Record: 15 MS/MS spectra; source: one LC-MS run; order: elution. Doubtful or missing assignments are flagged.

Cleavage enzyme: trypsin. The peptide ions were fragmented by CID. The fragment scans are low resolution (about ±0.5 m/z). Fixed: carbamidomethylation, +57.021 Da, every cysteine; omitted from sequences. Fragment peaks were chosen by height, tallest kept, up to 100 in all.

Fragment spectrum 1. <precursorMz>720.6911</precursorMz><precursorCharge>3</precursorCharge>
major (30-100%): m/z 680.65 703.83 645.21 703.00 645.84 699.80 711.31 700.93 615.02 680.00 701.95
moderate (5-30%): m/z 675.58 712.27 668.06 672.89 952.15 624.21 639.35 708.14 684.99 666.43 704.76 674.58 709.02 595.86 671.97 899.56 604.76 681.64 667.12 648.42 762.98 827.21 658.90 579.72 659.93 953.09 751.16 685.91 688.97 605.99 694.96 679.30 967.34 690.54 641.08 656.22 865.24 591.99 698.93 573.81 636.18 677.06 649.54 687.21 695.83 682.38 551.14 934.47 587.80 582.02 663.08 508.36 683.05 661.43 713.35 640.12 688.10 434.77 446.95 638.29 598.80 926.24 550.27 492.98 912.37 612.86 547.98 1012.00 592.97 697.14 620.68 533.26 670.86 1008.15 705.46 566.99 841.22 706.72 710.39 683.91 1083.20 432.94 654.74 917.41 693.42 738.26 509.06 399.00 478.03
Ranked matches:
1. LIHDDKGNTTISNDGATIM(+15.99)K (very high, 99%)
Labelled peaks: 508.36 is y4; 636.18 is y6; 865.24 is y8; 533.26 is y10 2+; 604.76 is b11 2+; 648.42 is b12 2+; 762.98 is b14 2+; 827.21 is b16 2+

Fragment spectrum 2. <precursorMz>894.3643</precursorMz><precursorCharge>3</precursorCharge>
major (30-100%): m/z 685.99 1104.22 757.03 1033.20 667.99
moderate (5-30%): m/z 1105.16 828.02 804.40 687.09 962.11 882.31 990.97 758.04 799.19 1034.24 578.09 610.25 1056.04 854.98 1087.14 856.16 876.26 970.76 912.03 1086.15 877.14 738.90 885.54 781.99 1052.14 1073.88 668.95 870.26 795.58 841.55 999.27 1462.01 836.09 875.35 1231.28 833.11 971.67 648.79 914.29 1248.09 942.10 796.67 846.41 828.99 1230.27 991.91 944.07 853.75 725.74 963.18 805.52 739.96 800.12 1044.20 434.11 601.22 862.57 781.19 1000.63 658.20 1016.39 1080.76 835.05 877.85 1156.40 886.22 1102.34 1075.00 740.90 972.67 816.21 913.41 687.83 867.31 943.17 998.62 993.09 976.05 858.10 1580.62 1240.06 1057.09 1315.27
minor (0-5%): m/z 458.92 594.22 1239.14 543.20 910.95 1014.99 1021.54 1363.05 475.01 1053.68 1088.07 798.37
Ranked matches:
1. YGSDDTTGGGYGTTEYGSGGGYGSTEGK (very high, 99%)
Labelled peaks: 578.09 is y6; 854.98 is y9; 912.03 is y10; 999.27 is y11; 914.29 is y19 2+; 1021.54 is y22 2+; 910.95 is b10; 841.55 is b17 2+; 942.10 is b20 2+; 970.76 is b21 2+; 1052.14 is b22 2+; 1080.76 is b23 2+; 1239.14 is b26 2+; 836.09 is b9-H2O; 876.26 is b18-H2O 2+; 885.54 is y18 2+ or b18 2+; 1056.04 is y12 or b11-H2O

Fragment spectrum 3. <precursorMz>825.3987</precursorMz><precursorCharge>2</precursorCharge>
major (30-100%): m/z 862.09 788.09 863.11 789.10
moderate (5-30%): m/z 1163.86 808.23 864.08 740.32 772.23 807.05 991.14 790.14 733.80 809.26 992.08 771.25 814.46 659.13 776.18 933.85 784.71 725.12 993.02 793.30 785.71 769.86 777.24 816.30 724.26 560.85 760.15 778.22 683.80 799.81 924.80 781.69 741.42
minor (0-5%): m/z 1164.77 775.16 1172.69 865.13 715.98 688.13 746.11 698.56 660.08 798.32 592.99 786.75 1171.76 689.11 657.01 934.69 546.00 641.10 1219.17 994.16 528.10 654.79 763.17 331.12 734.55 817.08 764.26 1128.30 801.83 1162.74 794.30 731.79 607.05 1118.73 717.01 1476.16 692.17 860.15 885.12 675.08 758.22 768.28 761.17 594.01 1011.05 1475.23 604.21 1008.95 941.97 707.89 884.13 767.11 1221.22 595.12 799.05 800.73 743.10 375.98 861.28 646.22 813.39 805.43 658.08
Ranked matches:
1. AVLM(+15.99)DLEPGTM(+15.99)DAVR (moderate, 65%)
Labelled peaks: 607.05 is y5; 862.09 is y8; 991.14 is y9; 740.32 is y13 2+; 546.00 is b5; 659.13 is b6; 788.09 is b7; 885.12 is b8; 528.10 is b5-H2O; 641.10 is b6-H2O; 660.08 is b6 13C; 789.10 is b7 13C; 863.11 is y8 13C; 992.08 is y9 13C

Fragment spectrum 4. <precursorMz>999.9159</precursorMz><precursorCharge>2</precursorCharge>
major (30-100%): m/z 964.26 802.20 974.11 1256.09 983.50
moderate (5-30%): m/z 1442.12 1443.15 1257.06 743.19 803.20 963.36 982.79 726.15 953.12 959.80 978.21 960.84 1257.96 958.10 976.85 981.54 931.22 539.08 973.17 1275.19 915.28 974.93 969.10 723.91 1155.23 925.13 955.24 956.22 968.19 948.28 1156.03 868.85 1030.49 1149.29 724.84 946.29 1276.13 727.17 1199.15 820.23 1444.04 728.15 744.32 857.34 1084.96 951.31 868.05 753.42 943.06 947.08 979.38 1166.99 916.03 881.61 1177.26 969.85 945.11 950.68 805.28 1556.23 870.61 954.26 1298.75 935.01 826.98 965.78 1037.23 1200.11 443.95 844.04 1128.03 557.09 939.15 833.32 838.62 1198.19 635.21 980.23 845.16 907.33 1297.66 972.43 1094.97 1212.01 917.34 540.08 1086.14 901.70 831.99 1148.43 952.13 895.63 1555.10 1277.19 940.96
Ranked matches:
1. DNLTLWTSDTQDQM(+15.99)DEA (high, 90%)
Labelled peaks: 723.91 is y6; 953.12 is y8; 1155.23 is y10; 1256.09 is y11; 1442.12 is y12; 443.95 is b4; 557.09 is b5; 743.19 is b6; 844.04 is b7; 931.22 is b8; 1275.19 is b11; 539.08 is b5-H2O; 726.15 is b6-NH3; 727.17 is b6-NH3 13C; 744.32 is b6 13C; 954.26 is y8 13C; 1156.03 is y10 13C; 1257.06 is y11 13C; 1276.13 is b11 13C; 1443.15 is y12 13C

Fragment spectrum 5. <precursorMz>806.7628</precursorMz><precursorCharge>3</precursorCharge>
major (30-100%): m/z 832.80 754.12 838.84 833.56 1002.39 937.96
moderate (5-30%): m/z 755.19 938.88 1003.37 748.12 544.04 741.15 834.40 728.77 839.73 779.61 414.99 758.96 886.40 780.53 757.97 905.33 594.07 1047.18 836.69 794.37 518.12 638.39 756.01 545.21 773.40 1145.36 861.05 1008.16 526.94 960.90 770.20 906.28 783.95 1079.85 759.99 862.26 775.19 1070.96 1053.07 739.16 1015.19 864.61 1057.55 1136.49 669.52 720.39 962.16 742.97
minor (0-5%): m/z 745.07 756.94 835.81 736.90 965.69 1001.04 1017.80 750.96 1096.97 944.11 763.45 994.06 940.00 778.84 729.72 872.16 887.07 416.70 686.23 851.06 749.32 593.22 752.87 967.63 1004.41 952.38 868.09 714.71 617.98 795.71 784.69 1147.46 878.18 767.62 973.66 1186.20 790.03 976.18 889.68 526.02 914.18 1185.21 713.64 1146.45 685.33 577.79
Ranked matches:
1. SVEVEPLPPPVQVGEITEEELK (high, 90%)
Labelled peaks: 518.12 is y4; 748.12 is y6; 1047.18 is y9; 832.80 is y15 2+; 937.96 is y17 2+; 1002.39 is y18 2+; 414.99 is b4; 544.04 is b5; 754.12 is b7; 779.61 is b15 2+; 886.40 is b17 2+; 526.02 is b5-H2O; 545.21 is b5 13C; 749.32 is y6 13C; 755.19 is b7 13C

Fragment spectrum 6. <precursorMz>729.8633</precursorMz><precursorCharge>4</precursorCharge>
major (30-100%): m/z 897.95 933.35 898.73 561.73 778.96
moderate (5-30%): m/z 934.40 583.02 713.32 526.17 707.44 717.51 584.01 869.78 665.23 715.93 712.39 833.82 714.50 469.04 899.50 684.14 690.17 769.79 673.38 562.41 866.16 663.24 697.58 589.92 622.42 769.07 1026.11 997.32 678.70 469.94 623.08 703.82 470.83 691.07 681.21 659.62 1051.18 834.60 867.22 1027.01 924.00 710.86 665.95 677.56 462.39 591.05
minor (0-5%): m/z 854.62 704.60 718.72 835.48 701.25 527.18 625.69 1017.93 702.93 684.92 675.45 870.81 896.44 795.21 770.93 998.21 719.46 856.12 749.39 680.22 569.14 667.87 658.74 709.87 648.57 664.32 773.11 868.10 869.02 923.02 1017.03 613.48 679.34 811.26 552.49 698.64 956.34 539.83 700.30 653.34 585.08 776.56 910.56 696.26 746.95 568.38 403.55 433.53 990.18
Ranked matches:
1. NPEEIPWGQAGAEIVVESTGVFTDKDK (very high, 99%)
Labelled peaks: 713.32 is y13 2+; 769.79 is y14 2+; 833.82 is y15 2+; 869.78 is y16 2+; 897.95 is y17 2+; 933.35 is y18 2+; 778.96 is y22 3+; 561.73 is b10 2+; 690.17 is b13 2+; 663.24 is b6-NH3 or y12 2+

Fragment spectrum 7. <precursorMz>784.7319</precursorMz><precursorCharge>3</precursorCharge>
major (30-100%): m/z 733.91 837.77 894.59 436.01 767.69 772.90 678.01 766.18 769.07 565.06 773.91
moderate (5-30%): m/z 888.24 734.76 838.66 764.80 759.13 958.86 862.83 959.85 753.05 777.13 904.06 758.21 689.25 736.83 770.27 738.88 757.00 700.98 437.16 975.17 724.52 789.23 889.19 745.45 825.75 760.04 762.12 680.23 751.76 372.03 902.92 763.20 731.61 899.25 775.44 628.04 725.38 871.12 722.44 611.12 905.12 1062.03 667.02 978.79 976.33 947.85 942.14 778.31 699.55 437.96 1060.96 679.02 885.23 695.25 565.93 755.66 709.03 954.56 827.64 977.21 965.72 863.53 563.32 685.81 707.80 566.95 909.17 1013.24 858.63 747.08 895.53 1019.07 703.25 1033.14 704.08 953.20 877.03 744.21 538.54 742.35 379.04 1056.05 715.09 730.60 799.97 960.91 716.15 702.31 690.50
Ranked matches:
1. VSQELAYLASDADLVVLEGM(+15.99)GR (high, 90%)
Labelled peaks: 379.04 is y3; 436.01 is y4; 565.06 is y5; 678.01 is y6; 777.13 is y7; 689.25 is y13 2+; 862.83 is y16 2+; 628.04 is b6; 738.88 is b14 2+; 837.77 is b16 2+; 894.59 is b17 2+; 958.86 is b18 2+; 1060.96 is b20 2+; 759.13 is y7-H2O; 611.12 is b6-NH3; 437.16 is y4 13C; 565.93 is y5 13C; 679.02 is y6 13C; 760.04 is y7-H2O 13C; 778.31 is y7 13C

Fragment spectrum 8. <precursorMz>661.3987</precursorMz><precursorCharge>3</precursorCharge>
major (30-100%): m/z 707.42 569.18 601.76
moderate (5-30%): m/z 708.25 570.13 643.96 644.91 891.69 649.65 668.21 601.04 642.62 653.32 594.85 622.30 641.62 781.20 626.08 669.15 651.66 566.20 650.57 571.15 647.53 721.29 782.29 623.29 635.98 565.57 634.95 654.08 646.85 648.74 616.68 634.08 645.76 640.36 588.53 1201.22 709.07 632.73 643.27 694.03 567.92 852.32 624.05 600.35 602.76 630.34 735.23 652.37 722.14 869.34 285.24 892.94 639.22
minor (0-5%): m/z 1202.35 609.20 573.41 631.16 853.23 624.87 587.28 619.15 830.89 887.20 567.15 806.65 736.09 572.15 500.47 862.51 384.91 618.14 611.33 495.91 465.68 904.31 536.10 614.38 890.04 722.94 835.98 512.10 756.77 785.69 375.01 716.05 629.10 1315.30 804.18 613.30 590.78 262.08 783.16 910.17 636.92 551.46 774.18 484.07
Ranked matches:
1. VLVTGAAGQIGYALVPLIAR (high, 90%)
Labelled peaks: 569.18 is y5; 668.21 is y6; 781.20 is y7; 852.32 is y8; 721.29 is y14 2+; 756.77 is y15 2+; 566.20 is b12 2+; 601.76 is b13 2+; 707.42 is b15 2+; 570.13 is y5 13C

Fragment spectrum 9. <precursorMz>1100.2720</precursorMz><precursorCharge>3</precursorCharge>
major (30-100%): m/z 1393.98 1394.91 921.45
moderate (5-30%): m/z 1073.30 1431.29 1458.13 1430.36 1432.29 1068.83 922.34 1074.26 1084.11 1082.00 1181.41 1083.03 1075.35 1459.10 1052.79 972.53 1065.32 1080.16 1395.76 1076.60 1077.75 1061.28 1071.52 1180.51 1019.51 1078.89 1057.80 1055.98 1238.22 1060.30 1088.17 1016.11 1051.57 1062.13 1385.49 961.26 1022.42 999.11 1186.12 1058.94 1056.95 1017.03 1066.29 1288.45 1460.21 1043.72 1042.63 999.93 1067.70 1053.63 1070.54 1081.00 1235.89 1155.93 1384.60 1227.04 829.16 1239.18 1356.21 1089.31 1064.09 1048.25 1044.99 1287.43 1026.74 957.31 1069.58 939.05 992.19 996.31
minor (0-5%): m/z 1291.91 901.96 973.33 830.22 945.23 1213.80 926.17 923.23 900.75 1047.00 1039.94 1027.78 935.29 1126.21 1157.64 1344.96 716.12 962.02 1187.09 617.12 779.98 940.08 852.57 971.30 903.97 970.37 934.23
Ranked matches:
1. ELAAKPDVDGFLVGGASLKPEFIDIINAATVK (very high, 99%)
Labelled peaks: 1057.80 is y10; 1022.42 is y20 2+; 1238.22 is y24 2+; 1393.98 is y27 2+; 1458.13 is y28 2+; 921.45 is b9-H2O; 972.53 is y19 2+ or y28 3+; 922.34 is b9-H2O 13C; 1058.94 is y10 13C

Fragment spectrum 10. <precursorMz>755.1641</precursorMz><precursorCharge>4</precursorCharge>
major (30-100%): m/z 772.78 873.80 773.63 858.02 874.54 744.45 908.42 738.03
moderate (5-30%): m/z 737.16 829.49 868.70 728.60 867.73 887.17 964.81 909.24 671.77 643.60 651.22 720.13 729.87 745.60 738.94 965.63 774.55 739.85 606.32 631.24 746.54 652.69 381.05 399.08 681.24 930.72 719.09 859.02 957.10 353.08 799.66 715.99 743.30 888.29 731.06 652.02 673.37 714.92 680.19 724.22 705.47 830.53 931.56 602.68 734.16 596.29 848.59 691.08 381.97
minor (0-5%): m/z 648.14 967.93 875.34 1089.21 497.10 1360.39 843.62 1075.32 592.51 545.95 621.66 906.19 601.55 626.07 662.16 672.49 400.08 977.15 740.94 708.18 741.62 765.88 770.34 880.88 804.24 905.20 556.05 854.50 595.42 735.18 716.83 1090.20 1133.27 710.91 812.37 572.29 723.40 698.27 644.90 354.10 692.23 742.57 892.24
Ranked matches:
1. EVGLPPGVLNILTGLGPEAGAPLAAHPDVDK (high, 90%)
Labelled peaks: 631.24 is y13 2+; 744.45 is y15 2+; 772.78 is y16 2+; 829.49 is y17 2+; 858.02 is y18 2+; 908.42 is y19 2+; 606.32 is y19 3+; 964.81 is y20 2+; 873.80 is y27 3+; 930.72 is y29 3+; 399.08 is b4; 728.60 is b15-H2O 2+

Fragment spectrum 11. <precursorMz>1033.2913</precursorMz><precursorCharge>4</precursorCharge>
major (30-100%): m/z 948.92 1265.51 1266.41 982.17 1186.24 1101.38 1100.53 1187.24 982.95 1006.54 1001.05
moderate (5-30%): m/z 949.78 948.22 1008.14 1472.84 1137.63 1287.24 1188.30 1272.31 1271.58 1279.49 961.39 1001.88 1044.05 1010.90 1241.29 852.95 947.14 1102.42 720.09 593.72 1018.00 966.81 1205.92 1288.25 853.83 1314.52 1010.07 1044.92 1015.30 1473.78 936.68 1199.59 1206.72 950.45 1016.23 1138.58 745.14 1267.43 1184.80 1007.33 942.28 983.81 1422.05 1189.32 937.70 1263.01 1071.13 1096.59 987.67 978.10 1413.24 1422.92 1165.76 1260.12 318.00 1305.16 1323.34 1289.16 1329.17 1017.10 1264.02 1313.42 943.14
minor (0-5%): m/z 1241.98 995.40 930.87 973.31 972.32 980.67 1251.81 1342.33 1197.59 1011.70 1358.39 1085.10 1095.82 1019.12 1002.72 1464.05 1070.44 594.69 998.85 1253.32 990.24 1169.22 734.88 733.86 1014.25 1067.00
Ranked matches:
1. M(+15.99)GIPVEEVDVPVVGGHAGITILPLFSQATPAANLSEEDLK (high, 90%)
Labelled peaks: 593.72 is y11 2+; 1186.24 is y22 2+; 318.00 is b3; 987.67 is b20 2+; 1044.05 is b21 2+; 1100.53 is b22 2+; 1279.49 is b25 2+; 1472.84 is b29 2+; 1241.29 is y24-H2O 2+; 1205.92 is b24 2+ or y23-H2O 2+

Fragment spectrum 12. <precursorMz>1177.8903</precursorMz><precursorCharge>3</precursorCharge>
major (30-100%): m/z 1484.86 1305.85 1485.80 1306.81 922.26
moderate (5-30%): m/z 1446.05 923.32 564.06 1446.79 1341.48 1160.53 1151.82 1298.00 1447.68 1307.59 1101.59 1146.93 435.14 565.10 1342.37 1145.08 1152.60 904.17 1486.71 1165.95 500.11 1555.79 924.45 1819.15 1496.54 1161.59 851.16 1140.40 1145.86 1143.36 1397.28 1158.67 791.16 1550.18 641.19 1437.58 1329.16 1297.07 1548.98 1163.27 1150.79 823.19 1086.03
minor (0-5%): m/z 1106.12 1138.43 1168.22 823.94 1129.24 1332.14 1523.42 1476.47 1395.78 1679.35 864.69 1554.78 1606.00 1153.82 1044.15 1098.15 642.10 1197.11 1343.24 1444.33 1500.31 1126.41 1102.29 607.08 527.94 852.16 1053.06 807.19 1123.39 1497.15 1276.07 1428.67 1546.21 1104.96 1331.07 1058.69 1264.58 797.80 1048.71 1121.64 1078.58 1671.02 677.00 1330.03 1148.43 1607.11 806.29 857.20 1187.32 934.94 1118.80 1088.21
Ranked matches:
1. LVLVDTPLAPYFSECITSEDLDDM(+15.99)NIEIM(+15.99)R (moderate, 70%)
2. LVLVDTPLAPYFSECLTSEDLDDM(+15.99)NIEIM(+15.99)R (very low, 25%)
Leucine and isoleucine cannot be told apart here.
Labelled peaks (first sequence): 435.14 is y3; 564.06 is y4; 791.16 is y6; 1168.22 is y9; 1101.59 is y18 2+; 1305.85 is y21 2+; 1341.48 is y22 2+; 1446.05 is y24 2+; 1496.54 is y25 2+; 922.26 is b9; 1298.00 is b23 2+; 1484.86 is b26 2+; 565.10 is y4 13C

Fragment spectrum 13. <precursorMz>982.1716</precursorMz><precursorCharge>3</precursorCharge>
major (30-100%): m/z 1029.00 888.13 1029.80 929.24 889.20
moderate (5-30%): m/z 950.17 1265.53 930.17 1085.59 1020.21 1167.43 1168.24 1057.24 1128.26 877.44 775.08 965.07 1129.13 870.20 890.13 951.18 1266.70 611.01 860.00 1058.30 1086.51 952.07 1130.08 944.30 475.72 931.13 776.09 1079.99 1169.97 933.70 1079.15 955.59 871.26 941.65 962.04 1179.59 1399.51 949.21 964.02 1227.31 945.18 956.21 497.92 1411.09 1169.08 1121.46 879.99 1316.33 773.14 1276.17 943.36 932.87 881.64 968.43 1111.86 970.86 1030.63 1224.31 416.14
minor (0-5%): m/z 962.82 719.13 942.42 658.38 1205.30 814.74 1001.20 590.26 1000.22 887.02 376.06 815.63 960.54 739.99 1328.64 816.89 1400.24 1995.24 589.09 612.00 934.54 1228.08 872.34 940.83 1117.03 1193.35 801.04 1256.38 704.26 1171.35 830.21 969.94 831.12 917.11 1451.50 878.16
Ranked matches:
1. AFADALDAIPM(+15.99)ALAENSGLQPIETLSAAK (very high, 99%)
Labelled peaks: 376.06 is y4; 590.26 is y6; 719.13 is y7; 929.24 is y9; 1227.31 is y12; 814.74 is y16 2+; 1029.00 is y20 2+; 1085.59 is y21 2+; 589.09 is b6; 704.26 is b7; 775.08 is b8; 1316.33 is b13; 944.30 is b19 2+; 1399.51 is b28 2+; 870.20 is b9-H2O; 888.13 is b9 or b18 2+; 1057.24 is y10 or b21 2+; 776.09 is b8 13C; 930.17 is y9 13C

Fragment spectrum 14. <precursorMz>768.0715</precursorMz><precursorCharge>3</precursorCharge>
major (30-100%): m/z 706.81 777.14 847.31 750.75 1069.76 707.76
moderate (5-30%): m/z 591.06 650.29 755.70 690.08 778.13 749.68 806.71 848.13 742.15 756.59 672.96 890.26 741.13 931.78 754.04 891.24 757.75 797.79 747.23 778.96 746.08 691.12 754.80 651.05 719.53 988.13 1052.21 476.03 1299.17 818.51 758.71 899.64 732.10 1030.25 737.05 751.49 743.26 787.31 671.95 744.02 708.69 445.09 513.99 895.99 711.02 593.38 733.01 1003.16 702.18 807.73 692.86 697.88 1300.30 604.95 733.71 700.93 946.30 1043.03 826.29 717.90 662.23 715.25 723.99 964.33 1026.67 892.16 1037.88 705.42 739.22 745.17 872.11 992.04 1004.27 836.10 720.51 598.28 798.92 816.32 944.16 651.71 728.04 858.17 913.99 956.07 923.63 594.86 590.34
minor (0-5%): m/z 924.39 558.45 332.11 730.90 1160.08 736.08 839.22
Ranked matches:
1. INAINAASEAACLILSVDETVK (very high, 99%)
Labelled peaks: 476.03 is y4; 591.06 is y5; 690.08 is y6; 777.14 is y7; 890.26 is y8; 1037.88 is y20 2+; 706.81 is b14 2+; 806.71 is b16 2+; 797.79 is b16-H2O 2+; 847.31 is b17-H2O 2+; 1069.76 is b21-H2O 2+; 650.29 is b13 2+ or b7-H2O; 691.12 is y6 13C; 778.13 is y7 13C

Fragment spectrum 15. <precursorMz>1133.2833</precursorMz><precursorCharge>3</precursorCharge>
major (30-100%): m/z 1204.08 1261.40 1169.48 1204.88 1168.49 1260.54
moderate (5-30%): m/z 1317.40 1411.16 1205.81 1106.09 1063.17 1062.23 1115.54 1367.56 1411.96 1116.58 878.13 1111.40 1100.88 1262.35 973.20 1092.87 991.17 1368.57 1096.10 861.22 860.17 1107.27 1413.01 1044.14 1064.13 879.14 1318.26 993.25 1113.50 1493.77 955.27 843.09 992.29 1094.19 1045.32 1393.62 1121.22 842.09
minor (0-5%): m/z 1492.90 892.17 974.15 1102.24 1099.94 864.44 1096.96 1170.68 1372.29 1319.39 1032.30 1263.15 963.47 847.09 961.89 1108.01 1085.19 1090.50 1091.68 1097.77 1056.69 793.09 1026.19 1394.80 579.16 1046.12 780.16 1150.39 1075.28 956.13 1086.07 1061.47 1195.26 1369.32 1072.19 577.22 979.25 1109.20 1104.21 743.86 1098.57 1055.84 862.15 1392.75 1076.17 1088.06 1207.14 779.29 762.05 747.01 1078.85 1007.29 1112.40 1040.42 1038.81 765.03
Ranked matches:
1. VVSQYSTLLAPLAVDAVLSVVDPAKPDM(+15.99)VDLR (high, 90%)
Labelled peaks: 861.22 is y7; 1168.49 is y22 2+; 1204.08 is y23 2+; 1260.54 is y24 2+; 1367.56 is y26 2+; 1411.16 is y27 2+; 765.03 is b7; 878.13 is b8; 991.17 is b9; 1062.23 is b10; 1169.48 is b23 2+; 860.17 is b8-H2O; 973.20 is b9-H2O; 1063.17 is y20 2+ or b21 2+; 1317.40 is b26 2+ or y25 2+; 862.15 is y7 13C; 879.14 is b8 13C; 974.15 is b9-H2O 13C; 992.29 is b9 13C